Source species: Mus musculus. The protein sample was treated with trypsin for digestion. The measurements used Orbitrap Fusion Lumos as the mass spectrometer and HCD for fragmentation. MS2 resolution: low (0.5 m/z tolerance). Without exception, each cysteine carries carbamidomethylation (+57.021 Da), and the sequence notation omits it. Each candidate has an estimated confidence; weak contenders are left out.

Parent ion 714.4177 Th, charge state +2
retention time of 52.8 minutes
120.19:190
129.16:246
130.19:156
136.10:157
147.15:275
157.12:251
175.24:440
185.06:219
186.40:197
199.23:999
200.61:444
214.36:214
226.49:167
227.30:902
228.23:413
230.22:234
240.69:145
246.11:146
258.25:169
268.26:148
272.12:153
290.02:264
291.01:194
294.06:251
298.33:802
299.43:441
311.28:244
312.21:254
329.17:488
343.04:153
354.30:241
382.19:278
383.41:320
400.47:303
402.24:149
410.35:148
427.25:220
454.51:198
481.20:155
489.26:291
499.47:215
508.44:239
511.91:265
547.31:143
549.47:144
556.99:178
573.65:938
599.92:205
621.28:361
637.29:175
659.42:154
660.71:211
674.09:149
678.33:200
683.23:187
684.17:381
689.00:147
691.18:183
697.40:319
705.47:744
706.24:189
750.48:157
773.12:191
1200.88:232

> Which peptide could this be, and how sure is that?
QTVAVGVIK(carb)NVEK
Assignment confidence: 0.90

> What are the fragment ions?
129.16  y1-18
147.15  y1
230.22  b2
258.25  y2-18
311.28  b3-18
312.21  b3-17
329.17  b3
382.19  b4-18
400.47  b4
481.20  b5-18
489.26  y4
499.47  b5
599.92  y11(2+)
637.29  b7-18
705.47  parent-18(2+)
750.48  b8-18

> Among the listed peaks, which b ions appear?
b2, b3, b4 and b5.

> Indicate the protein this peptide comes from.
Elongation factor 1-alpha 2 (Eef1a2, P62631), residues 431 to 443.